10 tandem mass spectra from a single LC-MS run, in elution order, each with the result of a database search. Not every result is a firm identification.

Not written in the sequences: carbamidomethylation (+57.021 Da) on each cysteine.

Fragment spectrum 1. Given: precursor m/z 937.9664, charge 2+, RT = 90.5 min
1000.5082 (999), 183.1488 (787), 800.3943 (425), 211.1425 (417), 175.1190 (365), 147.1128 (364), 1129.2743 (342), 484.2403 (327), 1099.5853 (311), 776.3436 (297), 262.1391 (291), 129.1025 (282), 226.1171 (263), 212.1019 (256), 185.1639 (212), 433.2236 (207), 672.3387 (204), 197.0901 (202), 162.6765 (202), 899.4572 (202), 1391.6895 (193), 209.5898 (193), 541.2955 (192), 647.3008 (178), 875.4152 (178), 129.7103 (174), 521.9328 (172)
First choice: PLTGDYEVTVGAAGGPGASR (90%)
Ion assignments: y_1+ +R = 175.1190, y_8+ = 672.3387, y_10+ +GA = 800.3943, y_11+ +V = 899.4572, y_12+ +T = 1000.5082, y_13+ +V = 1099.5853, y_15+ +YE = 1391.6895, b_2+ +PL = 211.1425, b_5+ +TGD = 484.2403, b_6+ +Y = 647.3008, b_7+ +E = 776.3436, b_8+ +V = 875.4152, y_13-H2O++ = 541.2955, a_2+ = 183.1488, int(GGP) = 212.1019, int(PGA) = 226.1171

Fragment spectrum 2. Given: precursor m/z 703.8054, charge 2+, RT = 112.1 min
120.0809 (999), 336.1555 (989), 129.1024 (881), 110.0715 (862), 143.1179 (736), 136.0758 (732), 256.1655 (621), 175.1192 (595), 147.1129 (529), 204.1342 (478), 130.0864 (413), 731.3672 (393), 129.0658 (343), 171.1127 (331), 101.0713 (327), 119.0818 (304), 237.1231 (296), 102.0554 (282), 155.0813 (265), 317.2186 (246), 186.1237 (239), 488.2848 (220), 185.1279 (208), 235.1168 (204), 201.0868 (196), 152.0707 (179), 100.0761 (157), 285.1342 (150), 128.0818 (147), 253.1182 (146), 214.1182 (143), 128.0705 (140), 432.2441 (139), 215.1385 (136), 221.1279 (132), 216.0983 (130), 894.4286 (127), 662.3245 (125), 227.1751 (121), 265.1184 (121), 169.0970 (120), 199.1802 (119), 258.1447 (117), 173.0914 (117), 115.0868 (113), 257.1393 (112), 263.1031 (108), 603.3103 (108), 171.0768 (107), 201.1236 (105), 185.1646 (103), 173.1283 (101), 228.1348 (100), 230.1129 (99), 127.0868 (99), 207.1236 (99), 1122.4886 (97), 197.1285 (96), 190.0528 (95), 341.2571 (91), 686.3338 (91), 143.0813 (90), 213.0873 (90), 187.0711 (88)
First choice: no reliable match

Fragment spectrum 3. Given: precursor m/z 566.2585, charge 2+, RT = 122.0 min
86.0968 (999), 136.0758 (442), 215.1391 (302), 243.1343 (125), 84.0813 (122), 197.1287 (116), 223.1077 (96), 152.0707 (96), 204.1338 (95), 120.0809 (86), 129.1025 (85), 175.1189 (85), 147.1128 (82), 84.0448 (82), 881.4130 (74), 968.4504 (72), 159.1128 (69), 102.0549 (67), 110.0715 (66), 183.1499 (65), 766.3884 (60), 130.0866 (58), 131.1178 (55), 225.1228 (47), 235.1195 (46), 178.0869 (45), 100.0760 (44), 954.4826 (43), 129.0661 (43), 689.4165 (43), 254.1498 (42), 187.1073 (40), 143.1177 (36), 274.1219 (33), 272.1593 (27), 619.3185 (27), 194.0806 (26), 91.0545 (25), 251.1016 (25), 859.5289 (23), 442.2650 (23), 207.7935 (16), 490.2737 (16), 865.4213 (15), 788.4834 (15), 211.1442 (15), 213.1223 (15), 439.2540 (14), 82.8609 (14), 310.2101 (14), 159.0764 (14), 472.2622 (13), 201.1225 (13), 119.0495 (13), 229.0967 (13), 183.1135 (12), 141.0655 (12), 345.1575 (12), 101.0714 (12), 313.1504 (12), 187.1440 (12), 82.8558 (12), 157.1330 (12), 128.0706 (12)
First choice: YSDFEW[Oxidation]LR (75%) / another sequence or form (25%)
Ion assignments: y_1+ +R = 175.1189, y_3+ +W[Oxidation]L = 490.2737, y_4+ +E = 619.3185, y_5+ +F = 766.3884, y_6+ +D = 881.4130, y_7+ +S = 968.4504, b_2+ +YS = 251.1016, y_3-H2O+ = 472.2622, a_2+ = 223.1077, imm. E-H2O = 84.0448, imm. L/I = 86.0968, imm. E = 102.0549, imm. F = 120.0809, imm. Y = 136.0758

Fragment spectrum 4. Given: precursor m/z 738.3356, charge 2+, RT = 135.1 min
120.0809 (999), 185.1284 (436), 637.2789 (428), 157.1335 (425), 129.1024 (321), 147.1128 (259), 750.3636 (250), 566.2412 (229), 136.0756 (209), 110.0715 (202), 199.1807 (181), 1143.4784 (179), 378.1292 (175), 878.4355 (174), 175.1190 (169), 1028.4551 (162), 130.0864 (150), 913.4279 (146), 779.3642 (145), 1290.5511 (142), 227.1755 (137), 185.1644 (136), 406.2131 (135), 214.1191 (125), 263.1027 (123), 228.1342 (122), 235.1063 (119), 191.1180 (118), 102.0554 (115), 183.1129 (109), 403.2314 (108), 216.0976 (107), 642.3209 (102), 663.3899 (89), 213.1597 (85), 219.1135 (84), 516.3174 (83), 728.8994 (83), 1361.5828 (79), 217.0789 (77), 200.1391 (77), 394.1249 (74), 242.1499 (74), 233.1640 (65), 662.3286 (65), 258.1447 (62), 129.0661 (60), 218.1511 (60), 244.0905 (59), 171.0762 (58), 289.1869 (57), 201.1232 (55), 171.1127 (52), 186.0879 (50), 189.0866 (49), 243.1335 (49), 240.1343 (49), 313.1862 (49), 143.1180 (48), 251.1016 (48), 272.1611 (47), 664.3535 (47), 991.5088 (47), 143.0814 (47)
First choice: IAFDDYIACCVK isolated at M+1 (99%)
Ion assignments: y_1+ +K = 147.1128, y_3+ +CV = 406.2131, y_4+ +C = 566.2412, y_5+ +A = 637.2789, y_6+ +I = 750.3636, y_7+ +Y = 913.4279, y_8+ +D = 1028.4551, y_9+ +D = 1143.4784, y_10+ +F = 1290.5511, y_11+ +A = 1361.5828, b_2+ +IA = 185.1284, y_1-H2O+ = 129.1024, y_1-NH3+ = 130.0864, a_2+ = 157.1335, int(AF-CO) = 191.1180, int(AF) = 219.1135, int(FD-CO) = 235.1063, int(FD) = 263.1027, int(FDD) = 378.1292, int(DDY) = 394.1249, imm. F = 120.0809, imm. Y = 136.0756

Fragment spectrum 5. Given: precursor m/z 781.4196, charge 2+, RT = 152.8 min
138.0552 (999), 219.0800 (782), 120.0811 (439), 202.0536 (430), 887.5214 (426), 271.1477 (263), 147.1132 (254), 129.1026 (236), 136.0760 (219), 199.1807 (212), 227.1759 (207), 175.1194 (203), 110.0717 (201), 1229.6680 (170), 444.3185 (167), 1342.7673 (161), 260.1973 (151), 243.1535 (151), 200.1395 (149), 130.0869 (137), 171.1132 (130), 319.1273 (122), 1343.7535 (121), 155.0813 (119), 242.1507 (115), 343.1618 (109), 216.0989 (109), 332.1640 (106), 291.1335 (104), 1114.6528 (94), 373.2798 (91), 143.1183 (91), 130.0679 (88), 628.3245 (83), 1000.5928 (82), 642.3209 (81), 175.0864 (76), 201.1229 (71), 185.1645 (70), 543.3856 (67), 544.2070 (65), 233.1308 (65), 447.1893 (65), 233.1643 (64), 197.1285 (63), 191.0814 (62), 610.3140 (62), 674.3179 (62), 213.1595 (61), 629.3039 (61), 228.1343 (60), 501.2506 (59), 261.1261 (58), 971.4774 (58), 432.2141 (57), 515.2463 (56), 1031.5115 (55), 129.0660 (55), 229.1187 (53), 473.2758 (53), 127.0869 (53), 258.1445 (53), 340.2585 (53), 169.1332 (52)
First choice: AM[Oxidation]IDNISQEVALLK isolated at M+1 (99%)
Ion assignments: y_1+ +K = 147.1132, y_2+ +L = 260.1973, y_3+ +L = 373.2798, y_4+ +A = 444.3185, y_5+ +V = 543.3856, y_8+ +SQE = 887.5214, y_9+ +I = 1000.5928, y_10+ +N = 1114.6528, y_11+ +D = 1229.6680, y_12+ +I = 1342.7673, b_2+ +AM[Oxidation] = 219.0800, b_3+ +I = 332.1640, b_4+ +D = 447.1893, b_6+ +NI = 674.3179, y_1-H2O+ = 129.1026, y_1-NH3+ = 130.0869, b_2-CH4SO+ = 155.0813, b_5-NH3+ = 544.2070, a_2+ = 191.0814, int(IDN) = 343.1618

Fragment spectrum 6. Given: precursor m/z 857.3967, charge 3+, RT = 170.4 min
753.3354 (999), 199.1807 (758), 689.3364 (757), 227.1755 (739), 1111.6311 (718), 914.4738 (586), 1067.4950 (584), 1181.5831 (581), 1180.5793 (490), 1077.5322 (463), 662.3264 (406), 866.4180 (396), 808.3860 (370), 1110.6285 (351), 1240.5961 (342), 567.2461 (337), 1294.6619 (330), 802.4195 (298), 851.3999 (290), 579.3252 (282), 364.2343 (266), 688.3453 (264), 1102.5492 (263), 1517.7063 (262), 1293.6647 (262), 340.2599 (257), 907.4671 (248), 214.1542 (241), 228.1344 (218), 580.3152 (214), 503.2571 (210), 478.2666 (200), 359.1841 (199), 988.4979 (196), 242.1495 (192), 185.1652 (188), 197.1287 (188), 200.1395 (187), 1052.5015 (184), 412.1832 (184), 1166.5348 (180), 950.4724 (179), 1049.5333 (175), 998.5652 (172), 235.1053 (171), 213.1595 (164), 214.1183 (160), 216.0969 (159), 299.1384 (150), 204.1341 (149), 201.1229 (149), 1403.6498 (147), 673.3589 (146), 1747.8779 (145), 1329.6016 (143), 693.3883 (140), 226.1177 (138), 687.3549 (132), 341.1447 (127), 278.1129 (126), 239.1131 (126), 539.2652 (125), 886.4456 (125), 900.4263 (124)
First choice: RPAVSSSTQYYYNWIWSTM[Oxidation]GR isolated at M+1 (90%)
Ion assignments: y_5+ = 567.2461, y_6+ +W = 753.3354, y_7+ +I = 866.4180, y_8+ +W = 1052.5015, y_9+ +N = 1166.5348, y_10+ +Y = 1329.6016, b_9+ = 914.4738, b_10+ +Y = 1077.5322, b_10++ = 539.2652, b_11+ +Y = 1240.5961, b_12+ +Y = 1403.6498, b_13+ +N = 1517.7063, y_5-CH4SO+ = 503.2571, y_6-CH4SO+ = 689.3364, y_7-CH4SO+ = 802.4195, y_8-CH4SO+ = 988.4979, y_9-CH4SO+ = 1102.5492, b_6-H2O+ = 580.3152, b_15-NH3++ = 900.4263, a_10+ = 1049.5333, prec-NH3+++ = 851.3999

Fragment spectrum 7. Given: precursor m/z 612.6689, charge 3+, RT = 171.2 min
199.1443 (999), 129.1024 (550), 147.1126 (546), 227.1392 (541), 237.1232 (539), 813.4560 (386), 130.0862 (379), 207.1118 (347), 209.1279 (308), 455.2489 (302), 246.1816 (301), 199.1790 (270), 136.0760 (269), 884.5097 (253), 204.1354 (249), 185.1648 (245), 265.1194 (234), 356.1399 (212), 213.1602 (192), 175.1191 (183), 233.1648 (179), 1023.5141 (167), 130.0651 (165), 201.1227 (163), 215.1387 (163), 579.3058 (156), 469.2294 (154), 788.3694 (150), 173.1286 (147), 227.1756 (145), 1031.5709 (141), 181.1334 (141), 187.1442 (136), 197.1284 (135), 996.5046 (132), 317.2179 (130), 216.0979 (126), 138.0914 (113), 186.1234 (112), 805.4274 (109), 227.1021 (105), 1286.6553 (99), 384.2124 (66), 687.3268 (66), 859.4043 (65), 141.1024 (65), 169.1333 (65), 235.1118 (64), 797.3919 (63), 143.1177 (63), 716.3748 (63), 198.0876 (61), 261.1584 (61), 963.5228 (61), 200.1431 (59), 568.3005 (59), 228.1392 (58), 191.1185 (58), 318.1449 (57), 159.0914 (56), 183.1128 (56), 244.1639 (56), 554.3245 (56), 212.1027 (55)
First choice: [Delta:H(2)C(2)]-VTLDVNHFAPEELVVK (90%)
Ion assignments: y_1+ +K = 147.1126, y_2+ +V = 246.1816, y_3++ +V = 173.1286, y_7+ = 813.4560, y_8+ +A = 884.5097, y_9+ +F = 1031.5709, b_2+ +[Delta:H(2)C(2)]-VT = 227.1392, b_4+ +LD = 455.2489, b_5+ +V = 554.3245, b_7+ +NH = 805.4274, b_9+ +FA = 1023.5141, y_1-H2O+ = 129.1024, y_1-NH3+ = 130.0862, b_2-H2O+ = 209.1279, a_2+ = 199.1443, int(PEEL) = 469.2294, int(PEELV) = 568.3005

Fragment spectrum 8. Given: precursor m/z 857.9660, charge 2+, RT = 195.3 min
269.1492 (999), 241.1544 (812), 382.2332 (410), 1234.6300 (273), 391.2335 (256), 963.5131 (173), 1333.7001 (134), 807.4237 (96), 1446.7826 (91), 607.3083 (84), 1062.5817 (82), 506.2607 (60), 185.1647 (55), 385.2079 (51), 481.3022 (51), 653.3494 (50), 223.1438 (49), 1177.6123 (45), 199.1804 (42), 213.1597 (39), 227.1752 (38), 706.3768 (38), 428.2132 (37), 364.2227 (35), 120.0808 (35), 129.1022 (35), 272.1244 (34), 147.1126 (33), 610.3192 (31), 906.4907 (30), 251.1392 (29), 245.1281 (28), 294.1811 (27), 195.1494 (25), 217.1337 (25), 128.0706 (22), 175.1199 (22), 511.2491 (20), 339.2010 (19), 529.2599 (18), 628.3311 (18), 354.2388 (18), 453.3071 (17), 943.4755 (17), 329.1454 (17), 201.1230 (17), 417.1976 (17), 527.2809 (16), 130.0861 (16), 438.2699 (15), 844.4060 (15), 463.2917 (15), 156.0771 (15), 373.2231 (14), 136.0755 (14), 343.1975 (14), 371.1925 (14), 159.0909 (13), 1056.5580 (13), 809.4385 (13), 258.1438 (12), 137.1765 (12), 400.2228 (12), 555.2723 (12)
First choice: [Delta:H(2)C(2)]-EILVGDVGVTVTDPFK (90%)
Ion assignments: y_1+ +K = 147.1126, y_2+ +F = 294.1811, y_3+ +P = 391.2335, y_4+ +D = 506.2607, y_5+ +T = 607.3083, y_6+ +V = 706.3768, y_7+ +T = 807.4237, y_8+ +V = 906.4907, y_9+ +G = 963.5131, y_10+ +V = 1062.5817, y_11+ +D = 1177.6123, y_12+ +G = 1234.6300, y_13+ +V = 1333.7001, y_14+ +L = 1446.7826, b_2+ +[Delta:H(2)C(2)]-EI = 269.1492, b_3+ +L = 382.2332, b_4+ +V = 481.3022, b_6+ +GD = 653.3494, b_8+ +VG = 809.4385, y_1-H2O+ = 129.1022, y_1-NH3+ = 130.0861, y_3-H2O+ = 373.2231, b_2-H2O+ = 251.1392, b_3-H2O+ = 364.2227, b_4-H2O+ = 463.2917, a_1+ = 128.0706, a_2+ = 241.1544, a_3+ = 354.2388, a_4+ = 453.3071, int(LV-CO) = 185.1647, int(IL-CO) = 199.1804, int(VT) = 201.1230, int(LV) = 213.1597, int(PF-CO) = 217.1337, int(IL) = 227.1752, int(PF) = 245.1281, int(GVT) = 258.1438, int(VGD) = 272.1244, int(GDVG) = 329.1454, int(VGDV) = 371.1925, int(LVGD) = 385.2079, int(TVTD) = 417.1976, imm. F = 120.0808

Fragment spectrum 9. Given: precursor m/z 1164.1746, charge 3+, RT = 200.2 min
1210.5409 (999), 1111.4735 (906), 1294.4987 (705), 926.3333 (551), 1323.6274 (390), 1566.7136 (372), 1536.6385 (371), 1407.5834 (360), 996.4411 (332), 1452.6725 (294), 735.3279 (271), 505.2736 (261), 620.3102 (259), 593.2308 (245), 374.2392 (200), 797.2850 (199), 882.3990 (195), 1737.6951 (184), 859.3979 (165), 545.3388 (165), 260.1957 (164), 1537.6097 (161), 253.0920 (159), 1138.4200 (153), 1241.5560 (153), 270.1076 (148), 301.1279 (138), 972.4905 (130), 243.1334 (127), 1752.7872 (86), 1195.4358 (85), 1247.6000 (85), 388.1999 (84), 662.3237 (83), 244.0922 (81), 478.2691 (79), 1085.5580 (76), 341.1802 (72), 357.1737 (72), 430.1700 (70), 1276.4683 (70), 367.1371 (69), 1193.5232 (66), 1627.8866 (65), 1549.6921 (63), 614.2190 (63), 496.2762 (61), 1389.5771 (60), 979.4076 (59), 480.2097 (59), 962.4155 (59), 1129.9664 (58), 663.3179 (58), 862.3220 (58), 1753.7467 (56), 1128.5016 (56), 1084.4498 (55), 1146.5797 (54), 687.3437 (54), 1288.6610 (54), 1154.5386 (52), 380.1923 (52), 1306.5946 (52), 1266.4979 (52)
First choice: DHGGPEGM[Oxidation]EPDGVIESNWNEIVDNFDDMNLK isolated at M+1 (98%)
Ion assignments: y_2+ +LK = 260.1957, y_3+ +N = 374.2392, y_4+ +M = 505.2736, y_5+ +D = 620.3102, y_6+ +D = 735.3279, y_7+ +F = 882.3990, y_8+ +N = 996.4411, y_9+ +D = 1111.4735, y_10+ +V = 1210.5409, y_11+ +I = 1323.6274, y_11++ = 662.3237, y_12+ +E = 1452.6725, y_13+ +N = 1566.7136, y_14+ +W = 1752.7872, b_2+ +DH = 253.0920, b_4+ +GG = 367.1371, b_6+ +PE = 593.2308, b_8+ +GM[Oxidation] = 797.2850, b_9+ +E = 926.3333, b_11+ +PD = 1138.4200, b_12+ +G = 1195.4358, b_13+ +V = 1294.4987, b_14+ +I = 1407.5834, b_15+ +E = 1536.6385, b_17+ +SN = 1737.6951, y_8-NH3+ = 979.4076, y_10-NH3+ = 1193.5232, y_11-NH3+ = 1306.5946, y_13-NH3+ = 1549.6921, b_13-H2O+ = 1276.4683, b_14-H2O+ = 1389.5771, a_13+ = 1266.4979, int(IE) = 243.1334, int(NE) = 244.0922, int(PDG) = 270.1076, int(NW) = 301.1279, int(NEI) = 357.1737, int(WNE) = 430.1700

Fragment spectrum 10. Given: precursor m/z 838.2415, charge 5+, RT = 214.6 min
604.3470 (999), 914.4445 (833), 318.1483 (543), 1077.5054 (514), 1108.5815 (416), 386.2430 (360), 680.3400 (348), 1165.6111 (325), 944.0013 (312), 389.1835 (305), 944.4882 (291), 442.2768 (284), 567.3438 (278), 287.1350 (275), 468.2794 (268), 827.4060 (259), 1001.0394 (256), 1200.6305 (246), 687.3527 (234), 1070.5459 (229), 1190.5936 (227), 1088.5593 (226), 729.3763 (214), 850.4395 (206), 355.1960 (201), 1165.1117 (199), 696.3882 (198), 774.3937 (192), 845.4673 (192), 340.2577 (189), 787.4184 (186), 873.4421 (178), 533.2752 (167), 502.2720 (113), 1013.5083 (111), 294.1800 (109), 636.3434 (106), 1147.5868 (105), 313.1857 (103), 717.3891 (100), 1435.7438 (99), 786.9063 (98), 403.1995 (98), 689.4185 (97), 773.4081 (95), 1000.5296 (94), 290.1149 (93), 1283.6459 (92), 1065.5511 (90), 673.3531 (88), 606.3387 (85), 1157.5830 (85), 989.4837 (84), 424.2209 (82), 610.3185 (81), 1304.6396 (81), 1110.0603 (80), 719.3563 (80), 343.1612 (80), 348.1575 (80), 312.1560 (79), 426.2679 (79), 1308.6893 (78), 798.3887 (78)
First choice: VM[Oxidation]AALSNAVKNLDNLSQALSELSNLHAYNLRVDPVNFK isolated at M+2 (75%) / VM[Oxidation]AALSNAVKNLDNLSQ[Deamidated]ALSELSNLHAYNLRVDPVNFK isolated at M+1 (5%) / another sequence or form (20%)
The 1 Da shift has two readings: isotope or deamidation.
Ion assignments (best match): y_2+ +FK = 294.1800, y_5+ +PVN = 604.3470, y_12+ = 1435.7438, y_13++ +H = 786.9063, y_16++ +SNL = 944.0013, y_17++ +L = 1000.5296, y_19++ +SE = 1108.5815, y_20++ +L = 1165.1117, y_21++ +A = 1200.6305, b_3+ +VM[Oxidation]A = 318.1483, b_4+ +A = 389.1835, b_5+ +L = 502.2720, b_8+ +SNA = 774.3937, b_9+ +V = 873.4421, b_14++ = 729.3763, int(SQA) = 287.1350, int(M[Oxidation]AA) = 290.1149, int(VDP) = 312.1560, int(QAL) = 313.1857, int(NLD) = 343.1612, int(M[Oxidation]AAL) = 403.1995, y_17++ iso1 = 1001.0394, y_20++ iso1 = 1165.6111

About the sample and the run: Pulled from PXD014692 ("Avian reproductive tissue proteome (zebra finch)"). The analysed material came from Taeniopygia guttata. Sample conditions: run type: fraction series; extract: RIPA buffer protein extract, SDS-PAGE in-gel tryptic digest. The peptides result from digestion with trypsin. The mass spectrometer used was Q Exactive, with HCD as the fragmentation method.